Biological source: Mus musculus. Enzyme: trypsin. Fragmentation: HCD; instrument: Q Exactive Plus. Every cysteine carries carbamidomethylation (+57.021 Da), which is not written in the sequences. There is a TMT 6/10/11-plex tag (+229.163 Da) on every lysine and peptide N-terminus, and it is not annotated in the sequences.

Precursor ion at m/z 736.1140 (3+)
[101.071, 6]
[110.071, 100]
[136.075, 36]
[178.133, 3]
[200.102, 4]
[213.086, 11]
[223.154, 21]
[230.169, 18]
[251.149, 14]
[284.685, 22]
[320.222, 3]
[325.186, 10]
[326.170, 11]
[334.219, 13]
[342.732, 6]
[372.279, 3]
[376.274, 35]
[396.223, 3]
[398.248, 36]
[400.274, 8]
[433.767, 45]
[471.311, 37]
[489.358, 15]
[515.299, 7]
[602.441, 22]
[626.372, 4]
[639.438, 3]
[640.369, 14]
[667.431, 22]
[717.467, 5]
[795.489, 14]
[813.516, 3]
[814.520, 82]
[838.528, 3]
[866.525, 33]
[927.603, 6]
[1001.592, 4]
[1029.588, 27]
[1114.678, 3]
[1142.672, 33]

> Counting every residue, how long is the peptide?
16 residues long.

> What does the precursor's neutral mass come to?
Using (m/z − 1.00728) × 3, the mass is 2205.320 Da.

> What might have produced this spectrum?
1) GLAPVQAYLHIPDIIK 99%

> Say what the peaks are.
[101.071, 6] immonium Q
[110.071, 100] immonium H
[136.075, 36] immonium Y
[178.133, 3] none
[200.102, 4] internal QA
[213.086, 11] internal PD
[223.154, 21] internal LH-CO
[230.169, 18] tag ion
[251.149, 14] internal LH
[284.685, 22] none
[320.222, 3] none
[325.186, 10] internal PVQ
[326.170, 11] internal IPD
[334.219, 13] none
[342.732, 6] none
[372.279, 3] a2
[376.274, 35] y1
[396.223, 3] internal APVQ
[398.248, 36] none
[400.274, 8] b2
[433.767, 45] none
[471.311, 37] b3
[489.358, 15] y2
[515.299, 7] none
[602.441, 22] y3
[626.372, 4] none
[639.438, 3] a5
[640.369, 14] b10^2
[667.431, 22] b5
[717.467, 5] y4
[795.489, 14] b6
[813.516, 3] none
[814.520, 82] y5
[838.528, 3] a7
[866.525, 33] b7
[927.603, 6] y6
[1001.592, 4] a8
[1029.588, 27] b8
[1114.678, 3] a9
[1142.672, 33] b9

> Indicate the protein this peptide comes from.
Pyruvate carboxylase, mitochondrial (Pc, Q05920), residues 89 to 104; the same sequence is also encoded elsewhere (other genes: 1).

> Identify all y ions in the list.
y1, y2, y3, y4, y5 and y6.

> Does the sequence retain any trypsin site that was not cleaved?
Zero.

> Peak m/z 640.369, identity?
The peak at m/z 640.369 comes from b10^2, that is, the first 10 residues (GLAPVQAYLH), charge 2+.